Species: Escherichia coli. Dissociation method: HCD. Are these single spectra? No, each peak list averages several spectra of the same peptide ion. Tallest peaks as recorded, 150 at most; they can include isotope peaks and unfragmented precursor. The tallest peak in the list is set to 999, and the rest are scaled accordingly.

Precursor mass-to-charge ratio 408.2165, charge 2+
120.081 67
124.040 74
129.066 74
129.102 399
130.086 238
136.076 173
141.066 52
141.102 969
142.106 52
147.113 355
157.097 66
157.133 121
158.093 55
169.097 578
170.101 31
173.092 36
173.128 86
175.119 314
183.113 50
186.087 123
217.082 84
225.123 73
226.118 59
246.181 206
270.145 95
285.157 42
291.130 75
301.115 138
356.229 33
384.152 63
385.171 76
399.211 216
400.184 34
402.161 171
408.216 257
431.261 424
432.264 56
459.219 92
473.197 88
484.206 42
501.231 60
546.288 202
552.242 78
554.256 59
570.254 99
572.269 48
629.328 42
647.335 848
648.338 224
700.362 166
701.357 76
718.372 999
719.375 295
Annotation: y1+ +K (147.113), y2+ +V (246.181), y4+ +GQ (431.261), y5+ +D (546.288), y6+ +T (647.335), y7+ +A (718.372), b2+ +PA (169.097), b3+ +T (270.145), b4+ +D (385.171), b6+ +GQ (570.254), y1-H2O+ (129.102), y1-NH3+ (130.086), y3-H2O+ (356.229), y6-H2O+ (629.328), y7-H2O+ (700.362), b6-H2O+ (552.242), a2+ (141.102), p-H2O++ (399.211), p++ (408.216), internal GQ-CO (158.093), internal AT (173.092), internal GQ (186.087), internal TD (217.082), internal GQV (285.157), internal DGQ (301.115), internal DGQV (400.184), internal TDGQ (402.161), a2+ iso1 (142.106), b2+ iso1 (170.101), y4+ iso1 (432.264), y6+ iso1 (648.338), y7-H2O+ iso1 (701.357), y7+ iso1 (719.375)
Best match: PATDGQVK
Reliability: firm, 99%
Mods: none; Explained intensity: 82%; Bond coverage: 6 of 7; Order taken from the database: G5-Q6